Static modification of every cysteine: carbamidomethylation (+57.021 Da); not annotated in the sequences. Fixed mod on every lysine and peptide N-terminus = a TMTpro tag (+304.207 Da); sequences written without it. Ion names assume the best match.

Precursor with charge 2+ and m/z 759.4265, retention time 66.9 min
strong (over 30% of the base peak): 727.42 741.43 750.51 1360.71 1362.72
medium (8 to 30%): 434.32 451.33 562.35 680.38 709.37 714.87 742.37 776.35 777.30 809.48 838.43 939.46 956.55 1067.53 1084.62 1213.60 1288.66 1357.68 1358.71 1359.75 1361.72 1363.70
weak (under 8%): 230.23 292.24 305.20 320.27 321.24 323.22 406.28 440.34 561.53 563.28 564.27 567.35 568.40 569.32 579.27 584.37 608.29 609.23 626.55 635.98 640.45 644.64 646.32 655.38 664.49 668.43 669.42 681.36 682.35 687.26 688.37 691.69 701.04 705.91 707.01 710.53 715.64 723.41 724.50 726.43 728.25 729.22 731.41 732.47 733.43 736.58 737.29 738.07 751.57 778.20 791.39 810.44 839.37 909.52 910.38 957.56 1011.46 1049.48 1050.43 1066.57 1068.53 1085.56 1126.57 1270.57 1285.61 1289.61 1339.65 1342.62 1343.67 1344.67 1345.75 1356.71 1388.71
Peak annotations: 406.28 (a1) | 434.32 (b1 or y1-17) | 451.33 (y1) | 562.35 (b2) | 563.28 (b2 isotope) | 680.38 (y3) | 709.37 (b3) | 710.53 (b3 isotope) | 750.51 (precursor-18^2+) | 791.39 (y4-18) | 809.48 (y4) | 838.43 (b4) | 839.37 (b4 isotope) | 939.46 (b5) | 956.55 (y5) | 957.56 (y5 isotope) | 1049.48 (b6-18) | 1066.57 (y6-18) | 1067.53 (b6) | 1068.53 (b6 isotope) | 1084.62 (y6) | 1085.56 (y6 isotope)
Proposed peptides:
#1 EQFETQK - confident
Modifications: only the fixed ones; Molecular formula: C55[13C]14H110N12[15N]4O21; Precursor error: +0.1 ppm; Intensity explained: 34%; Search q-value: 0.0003; Source protein: Centromere-associated protein E (CENPE, Q02224); Protein's organism: Homo sapiens; Measured neutral mass: 1516.838 Da

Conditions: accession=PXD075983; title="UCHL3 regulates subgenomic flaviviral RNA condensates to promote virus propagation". The sample is from Homo sapiens. Sample details: strain: HEK293; material: streptavidin pulldown of cell lysate; extract: biotinylated proteins (BASU proximity labelling, streptavidin enrichment); mixed conditions: ZIKV sfRNA-BoxB or control RNA motif, Zika virus or mock infection. Cleavage enzyme: trypsin. The spectra come from Q Exactive HF, and fragmentation was by CID. Fragment m/z values are accurate only to about 0.5.